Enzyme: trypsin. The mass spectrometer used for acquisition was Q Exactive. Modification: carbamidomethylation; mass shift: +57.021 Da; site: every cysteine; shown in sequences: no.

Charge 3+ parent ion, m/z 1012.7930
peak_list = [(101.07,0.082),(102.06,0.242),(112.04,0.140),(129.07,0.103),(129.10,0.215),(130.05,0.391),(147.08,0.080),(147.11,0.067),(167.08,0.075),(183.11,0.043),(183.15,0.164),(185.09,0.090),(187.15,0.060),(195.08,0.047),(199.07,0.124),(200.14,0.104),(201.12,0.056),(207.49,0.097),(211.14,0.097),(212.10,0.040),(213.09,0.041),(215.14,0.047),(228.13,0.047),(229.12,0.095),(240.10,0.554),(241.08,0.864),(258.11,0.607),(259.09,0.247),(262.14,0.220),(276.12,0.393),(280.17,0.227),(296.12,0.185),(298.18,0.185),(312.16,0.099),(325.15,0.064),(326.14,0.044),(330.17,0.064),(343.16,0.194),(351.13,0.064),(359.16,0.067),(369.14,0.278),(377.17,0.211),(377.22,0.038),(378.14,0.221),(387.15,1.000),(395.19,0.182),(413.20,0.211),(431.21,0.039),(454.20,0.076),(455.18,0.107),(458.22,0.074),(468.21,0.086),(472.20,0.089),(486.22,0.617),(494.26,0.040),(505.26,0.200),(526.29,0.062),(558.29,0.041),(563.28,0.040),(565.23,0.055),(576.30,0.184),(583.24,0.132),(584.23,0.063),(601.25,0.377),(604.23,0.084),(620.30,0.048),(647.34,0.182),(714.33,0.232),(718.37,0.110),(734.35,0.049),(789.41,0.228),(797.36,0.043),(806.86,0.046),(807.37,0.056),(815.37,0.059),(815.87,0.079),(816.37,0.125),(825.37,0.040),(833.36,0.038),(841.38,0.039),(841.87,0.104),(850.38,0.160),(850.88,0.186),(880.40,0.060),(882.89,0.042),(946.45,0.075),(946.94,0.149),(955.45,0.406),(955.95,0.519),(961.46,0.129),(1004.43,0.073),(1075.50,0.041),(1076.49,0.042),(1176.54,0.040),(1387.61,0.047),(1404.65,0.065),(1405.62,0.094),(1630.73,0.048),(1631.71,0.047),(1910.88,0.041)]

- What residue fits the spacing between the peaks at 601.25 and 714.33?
  Observed difference: 113.08. Matching residue: leucine or isoleucine (L/I). Residue mass: 113.08.

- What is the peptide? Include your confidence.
  #1 [Acetyl]-SEQVDLTTIPIS[Phospho]PEGGNTNGDAAAAKDDK, 99%

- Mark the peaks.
  147.11 -> y1 | 262.14 -> y2 | 377.17 -> y3 | 505.26 -> y4 | 576.30 -> y5 | 647.34 -> y6 | 718.37 -> y7 | 789.41 -> y8 | 961.46 -> y10 | 1075.50 -> y11 | 1176.54 -> y12 | 1404.65 -> y15 | 1630.73 -> y17 | 815.87 -> y17++ | 1004.43 -> y20++ | 130.05 -> b1 | 259.09 -> b2 | 387.15 -> b3 | 486.22 -> b4 | 601.25 -> b5 | 714.33 -> b6 | 815.37 -> b7 | 129.10 -> y1-H2O | 558.29 -> y5-H2O | 1387.61 -> y15-NH3 | 806.86 -> y17-H2O++ | 850.38 -> y18-H3PO4++ | 955.45 -> y20-H3PO4++ | 241.08 -> b2-H2O | 369.14 -> b3-H2O | 468.21 -> b4-H2O | 583.24 -> b5-H2O | 797.36 -> b7-H2O | 102.06 -> a1 | 359.16 -> a3 | 458.22 -> a4 | 183.15 -> internal-IP-CO | 187.15 -> internal-LT-CO | 200.14 -> internal-AK | 201.12 -> internal-DL-CO | 211.14 -> internal-IP | 215.14 -> internal-LT | 228.13 -> internal-QV | 229.12 -> internal-DL | 240.10 -> internal-EQ-H2O | 258.11 -> internal-EQ | 312.16 -> internal-DLT-H2O | 330.17 -> internal-DLT | 343.16 -> internal-QVD | 378.14 -> internal-PIS[Phospho] | 431.21 -> internal-DLTT | 472.20 -> internal-EQVD | 604.23 -> internal-PIS[Phospho]PE | 101.07 -> immonium Q | 807.37 -> y17-H2O++ iso1 | 816.37 -> y17++ iso1 | 850.88 -> y18-H3PO4++ iso1 | 955.95 -> y20-H3PO4++ iso1

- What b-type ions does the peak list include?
  b1, b2, b3, b4, b5, b6 and b7.

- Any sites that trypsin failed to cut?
  The count is 1, after K26.

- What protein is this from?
  Eukaryotic translation initiation factor 4E (NCU02076, Q7SEY8), residues 2 to 30.

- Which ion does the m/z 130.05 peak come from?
  m/z 130.05 is labelled b1, which refers to the first residue (S), charge 1+.